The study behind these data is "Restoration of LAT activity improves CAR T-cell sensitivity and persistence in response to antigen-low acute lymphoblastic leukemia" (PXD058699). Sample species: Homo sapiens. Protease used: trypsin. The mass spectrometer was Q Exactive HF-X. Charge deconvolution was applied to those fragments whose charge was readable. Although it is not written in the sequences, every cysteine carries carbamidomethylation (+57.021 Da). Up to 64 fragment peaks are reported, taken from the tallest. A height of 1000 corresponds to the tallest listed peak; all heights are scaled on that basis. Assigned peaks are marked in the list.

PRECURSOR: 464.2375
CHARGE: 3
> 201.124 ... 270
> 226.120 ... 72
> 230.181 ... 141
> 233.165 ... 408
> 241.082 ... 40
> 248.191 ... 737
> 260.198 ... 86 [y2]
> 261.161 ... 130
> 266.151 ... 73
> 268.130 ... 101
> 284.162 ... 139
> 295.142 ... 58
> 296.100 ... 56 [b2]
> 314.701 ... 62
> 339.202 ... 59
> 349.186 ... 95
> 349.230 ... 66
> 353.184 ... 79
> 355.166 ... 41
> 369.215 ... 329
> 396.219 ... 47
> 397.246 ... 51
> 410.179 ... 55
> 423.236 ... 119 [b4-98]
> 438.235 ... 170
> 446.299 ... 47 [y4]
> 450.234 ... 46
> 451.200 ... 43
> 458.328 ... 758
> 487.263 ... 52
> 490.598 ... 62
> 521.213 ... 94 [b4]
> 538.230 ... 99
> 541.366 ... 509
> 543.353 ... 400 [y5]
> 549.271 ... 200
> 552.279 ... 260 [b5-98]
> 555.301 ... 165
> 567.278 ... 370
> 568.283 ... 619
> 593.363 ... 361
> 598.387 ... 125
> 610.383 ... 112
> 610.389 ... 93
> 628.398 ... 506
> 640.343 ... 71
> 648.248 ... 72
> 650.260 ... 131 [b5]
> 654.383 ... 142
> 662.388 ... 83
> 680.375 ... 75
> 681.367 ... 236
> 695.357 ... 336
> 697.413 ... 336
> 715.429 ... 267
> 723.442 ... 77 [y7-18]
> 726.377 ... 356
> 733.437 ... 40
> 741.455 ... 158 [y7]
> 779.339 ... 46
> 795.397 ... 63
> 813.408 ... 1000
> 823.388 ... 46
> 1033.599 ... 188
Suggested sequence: KS[Phospho]PQEPTPSVIK
Chance of being right: 0.90
Lower-ranked matches: none in contention
Formula: C58H100N15O22P | Mass error: +0.1 ppm | Matched intensity: 12% | Backbone bonds with an ion: 6 of 11 | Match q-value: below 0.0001 | Protein: ETS domain-containing protein Elk-4 (ELK4, P28324) | Precursor neutral mass: 1389.691 Da | Residues whose order the peaks leave open: K1-S2, P3-Q4, P6-T7, S9-V10, I11-K12